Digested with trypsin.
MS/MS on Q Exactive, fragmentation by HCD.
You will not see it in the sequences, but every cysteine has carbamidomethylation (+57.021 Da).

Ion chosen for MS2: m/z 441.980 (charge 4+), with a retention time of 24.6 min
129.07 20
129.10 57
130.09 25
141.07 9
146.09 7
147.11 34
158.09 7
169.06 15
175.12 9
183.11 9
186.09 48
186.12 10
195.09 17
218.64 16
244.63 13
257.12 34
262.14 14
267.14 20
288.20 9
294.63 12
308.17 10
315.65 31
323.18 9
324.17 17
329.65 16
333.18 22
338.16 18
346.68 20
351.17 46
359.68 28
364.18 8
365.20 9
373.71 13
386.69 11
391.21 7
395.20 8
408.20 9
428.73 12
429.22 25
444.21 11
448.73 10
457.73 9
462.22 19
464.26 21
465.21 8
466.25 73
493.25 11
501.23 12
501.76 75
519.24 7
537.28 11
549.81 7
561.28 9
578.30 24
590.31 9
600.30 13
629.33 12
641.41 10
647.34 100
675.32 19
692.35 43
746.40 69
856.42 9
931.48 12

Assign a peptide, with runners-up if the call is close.
LGHGVNNAAGQVGKEADK 99%

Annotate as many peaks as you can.
y6 647.34; y10²⁺ 501.76; y9²⁺ 466.25; y7 746.40; y1-H2O 129.10; internal NA 186.09; b7 692.35; y1 147.11; internal NAA 257.12; y1-NH3 130.09; y8-NH3²⁺ 429.22; b6 578.30; y3 333.18; b5 464.26; internal AG 129.07; b7²⁺ 346.68; y4 462.22; b7-NH3 675.32; b7-NH3²⁺ 338.16; internal GH 195.09; y6²⁺ 324.17; y2 262.14; y7²⁺ 373.71; y8-H2O²⁺ 428.73; y9 931.48; y6-H2O 629.33; y4-H2O 444.21; y10-NH3²⁺ 493.25; y11²⁺ 537.28; internal GK 186.12; b3 308.17; y9-NH3²⁺ 457.73; internal HGVN 408.20; y5 590.31; b6-NH3 561.28; internal NA-CO 158.09

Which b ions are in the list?
b3, b5, b6 and b7.

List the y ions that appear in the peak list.
y1, y2, y3, y4, y5, y6, y7, y9, y10 and y11.

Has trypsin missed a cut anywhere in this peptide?
The peptide has 1, after K14.